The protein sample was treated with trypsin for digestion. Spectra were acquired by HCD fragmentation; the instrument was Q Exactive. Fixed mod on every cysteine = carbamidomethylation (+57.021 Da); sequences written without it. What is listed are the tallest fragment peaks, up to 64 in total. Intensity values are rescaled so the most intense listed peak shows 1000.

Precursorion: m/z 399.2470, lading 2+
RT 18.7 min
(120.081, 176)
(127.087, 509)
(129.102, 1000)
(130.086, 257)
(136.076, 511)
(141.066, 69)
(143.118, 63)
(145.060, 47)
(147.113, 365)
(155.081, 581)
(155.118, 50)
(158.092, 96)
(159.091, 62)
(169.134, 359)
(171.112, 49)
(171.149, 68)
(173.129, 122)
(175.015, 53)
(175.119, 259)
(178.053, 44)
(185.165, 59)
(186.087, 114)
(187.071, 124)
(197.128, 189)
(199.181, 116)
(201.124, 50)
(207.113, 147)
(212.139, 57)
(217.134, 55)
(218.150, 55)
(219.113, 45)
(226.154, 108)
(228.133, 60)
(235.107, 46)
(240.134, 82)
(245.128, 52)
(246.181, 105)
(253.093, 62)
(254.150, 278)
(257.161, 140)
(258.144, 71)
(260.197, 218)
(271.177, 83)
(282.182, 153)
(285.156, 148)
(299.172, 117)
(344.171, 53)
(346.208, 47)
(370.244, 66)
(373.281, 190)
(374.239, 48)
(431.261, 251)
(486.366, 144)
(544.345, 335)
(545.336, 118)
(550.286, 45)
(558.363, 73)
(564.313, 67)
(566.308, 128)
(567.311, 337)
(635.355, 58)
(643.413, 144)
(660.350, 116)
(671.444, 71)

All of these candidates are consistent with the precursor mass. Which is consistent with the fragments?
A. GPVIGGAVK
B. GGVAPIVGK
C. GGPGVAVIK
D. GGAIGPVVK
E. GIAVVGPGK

Option A, GPVIGGAVK.

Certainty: secure
Peak labels: y1-H2O (129.102) | b2 (155.081) | a2 (127.087) | y1 (147.113) | y6 (544.345) | b3 (254.150) | y1-NH3 (130.086) | y5 (431.261) | internal-GGAV (285.156) | y7 (643.413) | internal-IGGA (299.172) | internal-GGA (186.087) | a3 (226.154) | y2 (246.181) | internal-IGG (228.133) | y4 (374.239)